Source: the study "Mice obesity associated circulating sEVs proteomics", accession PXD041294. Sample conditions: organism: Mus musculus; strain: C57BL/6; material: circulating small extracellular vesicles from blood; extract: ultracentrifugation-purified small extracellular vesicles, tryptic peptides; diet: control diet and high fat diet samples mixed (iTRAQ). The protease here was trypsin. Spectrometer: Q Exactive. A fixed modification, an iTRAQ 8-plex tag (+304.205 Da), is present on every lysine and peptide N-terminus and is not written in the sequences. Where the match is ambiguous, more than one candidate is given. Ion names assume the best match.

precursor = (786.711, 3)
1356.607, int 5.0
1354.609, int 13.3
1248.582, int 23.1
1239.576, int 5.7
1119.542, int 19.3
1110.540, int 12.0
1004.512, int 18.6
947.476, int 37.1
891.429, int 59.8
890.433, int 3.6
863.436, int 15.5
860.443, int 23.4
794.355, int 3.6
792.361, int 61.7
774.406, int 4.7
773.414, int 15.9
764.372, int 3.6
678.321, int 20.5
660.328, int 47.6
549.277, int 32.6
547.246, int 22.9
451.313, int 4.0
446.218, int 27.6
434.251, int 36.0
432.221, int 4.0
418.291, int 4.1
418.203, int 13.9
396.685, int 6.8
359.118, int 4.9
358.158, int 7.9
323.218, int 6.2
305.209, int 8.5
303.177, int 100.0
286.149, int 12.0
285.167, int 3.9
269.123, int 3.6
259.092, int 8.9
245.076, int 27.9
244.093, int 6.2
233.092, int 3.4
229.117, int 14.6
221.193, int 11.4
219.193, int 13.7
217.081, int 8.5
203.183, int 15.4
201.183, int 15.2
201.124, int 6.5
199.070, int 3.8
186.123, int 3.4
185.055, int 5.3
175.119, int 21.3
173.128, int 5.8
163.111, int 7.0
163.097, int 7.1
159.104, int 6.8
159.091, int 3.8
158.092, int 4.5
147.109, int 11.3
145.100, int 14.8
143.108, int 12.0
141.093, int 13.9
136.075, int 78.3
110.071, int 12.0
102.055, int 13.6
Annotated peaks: 102.06 is immonium E; 136.08 is immonium Y; 158.09 is y1-NH3; 173.13 is internal SI-CO; 175.12 is y1; 201.12 is internal SI; 217.08 is internal N(deam)E-CO; 229.12 is internal IN(deam); 244.09 is internal EN; 245.08 is internal N(deam)E; 285.17 is y2-H2O; 286.15 is y2-NH3; 303.18 is y2; 305.21 is whole tag; 358.16 is internal IN(deam)E; 359.12 is internal N(deam)EN; 418.20 is y3; 434.25 is b1; 547.25 is y4; 549.28 is b2; 660.33 is y5; 678.32 is b3; 764.37 is a4; 773.41 is y6; 792.36 is b4; 860.44 is y7; 863.44 is a5; 891.43 is b5; 947.48 is y8; 1004.51 is b6; 1110.54 is y9; 1119.54 is b7; 1239.58 is y10; 1248.58 is b8; 1354.61 is y11
Interpretation: EN(deam)ENVIN(deam)EYSSILEDQR (confidence 0.99)
Calculated monoisotopic mass: 2357.1177 Da; Share of listed intensity explained: 77%; Backbone bonds with an ion: 16 of 16